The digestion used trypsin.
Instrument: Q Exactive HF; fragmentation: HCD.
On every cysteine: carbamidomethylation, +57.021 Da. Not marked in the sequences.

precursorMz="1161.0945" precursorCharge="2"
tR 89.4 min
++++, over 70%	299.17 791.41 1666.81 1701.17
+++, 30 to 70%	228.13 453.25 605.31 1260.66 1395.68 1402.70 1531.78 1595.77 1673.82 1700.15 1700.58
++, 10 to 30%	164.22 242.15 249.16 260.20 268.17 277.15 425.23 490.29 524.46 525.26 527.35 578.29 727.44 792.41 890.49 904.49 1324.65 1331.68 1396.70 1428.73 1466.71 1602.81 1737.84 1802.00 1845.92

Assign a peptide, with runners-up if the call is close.
1. INALTAAAEAACM(+15.99)ILSVDETIK (almost certain, 99%)

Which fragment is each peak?
228.13,b2
260.20,y2
299.17,b3
490.29,y4
605.31,y5
791.41,y7
1260.66,y11-CH4SO
1324.65,y11
1331.68,y12-CH4SO
1395.68,y12
1466.71,y13
1595.77,y14
1602.81,y15-CH4SO
1666.81,y15
1737.84,y16
1845.92,y18-CH4SO

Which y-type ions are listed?
y2, y4, y5, y7, y11, y12, y13, y14, y15 and y16.

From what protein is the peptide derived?
T-complex protein 1 subunit eta (CCT7, Q9VHL2), residues 499 to 520.